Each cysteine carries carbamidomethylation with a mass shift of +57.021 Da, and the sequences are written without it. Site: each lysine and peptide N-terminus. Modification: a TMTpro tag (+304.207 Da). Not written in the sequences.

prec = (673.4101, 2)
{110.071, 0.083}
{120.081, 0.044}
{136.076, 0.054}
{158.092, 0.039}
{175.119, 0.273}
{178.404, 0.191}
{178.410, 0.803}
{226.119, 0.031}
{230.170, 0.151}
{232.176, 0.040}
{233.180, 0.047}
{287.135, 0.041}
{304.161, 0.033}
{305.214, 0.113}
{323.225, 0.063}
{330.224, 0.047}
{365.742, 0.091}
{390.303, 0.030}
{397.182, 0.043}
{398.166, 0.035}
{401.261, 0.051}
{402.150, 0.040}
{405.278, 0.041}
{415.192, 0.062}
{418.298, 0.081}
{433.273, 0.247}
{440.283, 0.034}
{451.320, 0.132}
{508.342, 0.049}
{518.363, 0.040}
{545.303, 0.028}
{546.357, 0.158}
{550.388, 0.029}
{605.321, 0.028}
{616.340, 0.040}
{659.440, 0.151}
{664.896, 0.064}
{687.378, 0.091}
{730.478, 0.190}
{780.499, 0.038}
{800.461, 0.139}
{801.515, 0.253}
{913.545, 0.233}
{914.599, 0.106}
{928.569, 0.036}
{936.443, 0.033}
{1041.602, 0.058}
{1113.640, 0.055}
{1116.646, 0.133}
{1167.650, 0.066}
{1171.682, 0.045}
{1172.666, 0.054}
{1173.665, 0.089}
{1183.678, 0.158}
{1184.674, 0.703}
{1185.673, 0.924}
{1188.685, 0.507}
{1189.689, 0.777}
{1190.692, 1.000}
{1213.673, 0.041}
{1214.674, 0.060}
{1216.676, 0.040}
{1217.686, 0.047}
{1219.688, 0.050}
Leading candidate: QILAALQER
P(correct): 0.99
Formula: C53[13C]7H105N15[15N]2O17
Monoisotopic mass: 1344.8050 Da
Mass error: +0.5 ppm
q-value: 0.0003
Protein: Nucleosome assembly protein 1-like 1 (NAP1L1, P55209)
Organism: Homo sapiens
Observed mass: 1344.806 Da
Peptide ends: one end was not made by the enzyme
Residues whose order the peaks leave open: none
Peak annotations: 175.119 y1, 304.161 y2, 545.303 y4, 616.340 y5, 687.378 y6, 800.461 y7, 913.545 y8, 433.273 b1, 546.357 b2, 659.440 b3, 730.478 b4, 801.515 b5, 914.599 b6, 158.092 y1-NH3, 287.135 y2-NH3, 415.192 y3-NH3, 405.278 a1, 518.363 a2, 664.896 prec-NH3^2+, 305.214 whole tag

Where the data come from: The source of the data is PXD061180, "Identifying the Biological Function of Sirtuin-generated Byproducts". Organism of origin: Homo sapiens. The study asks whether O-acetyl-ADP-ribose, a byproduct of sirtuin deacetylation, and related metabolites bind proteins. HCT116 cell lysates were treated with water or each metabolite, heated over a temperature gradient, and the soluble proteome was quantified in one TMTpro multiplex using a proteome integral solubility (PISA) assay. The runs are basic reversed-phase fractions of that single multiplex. Recorded for this sample: strain: HCT116; material: cell lysate; extract: soluble fraction after 48-58 °C heat gradient; multiplexed treatments: water control, O-acetyl-ADP-ribose, ADP-ribose, nicotinamide, NAD, AMP (1 mM each). Protease for the digest: trypsin. Fragmentation was carried out by HCD, with Orbitrap Fusion Lumos as the instrument.